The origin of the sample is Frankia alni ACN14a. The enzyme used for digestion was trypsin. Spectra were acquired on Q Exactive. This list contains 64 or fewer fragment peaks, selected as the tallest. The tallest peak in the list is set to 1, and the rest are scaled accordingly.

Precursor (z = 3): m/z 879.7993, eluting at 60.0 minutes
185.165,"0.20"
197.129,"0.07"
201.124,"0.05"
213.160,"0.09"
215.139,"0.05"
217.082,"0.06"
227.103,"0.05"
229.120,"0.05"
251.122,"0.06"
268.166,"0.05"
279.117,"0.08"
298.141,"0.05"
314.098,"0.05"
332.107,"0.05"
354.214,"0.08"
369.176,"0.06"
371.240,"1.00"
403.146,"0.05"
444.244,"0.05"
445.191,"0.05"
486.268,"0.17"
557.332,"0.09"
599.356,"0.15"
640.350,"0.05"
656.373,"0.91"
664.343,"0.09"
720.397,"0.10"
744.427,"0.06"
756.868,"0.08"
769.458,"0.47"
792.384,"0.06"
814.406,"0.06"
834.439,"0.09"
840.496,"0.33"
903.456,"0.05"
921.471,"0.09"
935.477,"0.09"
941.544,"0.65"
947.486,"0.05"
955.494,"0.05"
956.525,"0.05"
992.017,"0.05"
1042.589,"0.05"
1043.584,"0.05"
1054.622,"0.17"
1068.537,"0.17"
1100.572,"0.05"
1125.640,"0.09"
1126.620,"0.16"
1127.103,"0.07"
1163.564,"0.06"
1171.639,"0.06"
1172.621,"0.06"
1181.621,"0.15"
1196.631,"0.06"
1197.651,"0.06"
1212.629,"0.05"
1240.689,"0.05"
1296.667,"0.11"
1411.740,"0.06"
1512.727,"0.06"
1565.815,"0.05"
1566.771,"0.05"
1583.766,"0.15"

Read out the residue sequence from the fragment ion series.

The precursor at m/z 879.7993, charge 3+, has a neutral mass of 2636.376 Da.

y ladder, starting at 19.018 for water plus a proton, read from the C-terminus:
y ion 371.240: +352.222 = a gap, left open
y ion 486.268: +115.028 = D
y ion 599.356: +113.088 = L/I
y ion 656.373: +57.017 = G
y ion 769.458: +113.085 = L/I
y ion 840.496: +71.038 = A
y ion 941.544: +101.048 = T
y ion 1054.622: +113.078 = L/I
y ion 1240.689: +186.067 = a gap that could be W, or A + D, or E + G
What remains between the final y ion and the whole peptide (MH+)? 1396.69 = a gap, left open

b series, N-terminal end first, starting from the mass of a proton (1.007):
b ion 444.244: +443.237 = a gap, left open
b ion 557.332: +113.088 = L/I
b ion 720.397: +163.065 = Y
b ion 834.439: +114.042 = N
b ion 921.471: +87.032 = S
b ion 1068.537: +147.066 = F
b ion 1181.621: +113.084 = L/I
b ion 1296.667: +115.046 = D
b ion 1512.727: +216.060 = a gap that could be D + T, or E + S
b ion 1583.766: +71.039 = A

Joining the ladders at b 1296.667 and y 1240.689: 101.03 = T
Joining the ladders at b 1512.727 and y 1240.689: 115.03 = D

Combined: <gap 443.237>LYNSFLDTDALTALGLD<gap 352.222>. These steps give only the mass of each gap. Read L as L or I.

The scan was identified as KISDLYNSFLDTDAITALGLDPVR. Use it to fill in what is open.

443.237 = KISD (calculated 443.238)
352.222 = PVR (calculated 352.222)
Its calculated mass is 2636.370 Da, and the precursor gives 2636.376.

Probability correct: 99%
Fragment annotation:
y3	371.240
y4	486.268
y5	599.356
y6	656.373
y7	769.458
y8	840.496
y9	941.544
y10	1054.622
y12	1240.689
b4	444.244
b5	557.332
b6	720.397
b7	834.439
b8	921.471
b9	1068.537
b10	1181.621
b11	1296.667
b13	1512.727
b13++	756.868
b14	1583.766
b14++	792.384
y3-NH3	354.214
b8-H2O	903.456
internal-PV	197.129
internal-IS	201.124
internal-IT	215.139
internal-DT	217.082
internal-DL	229.120
internal-DTD-H2O	314.098
internal-DTD	332.107
internal-DTDA	403.146
internal-LDTD	445.191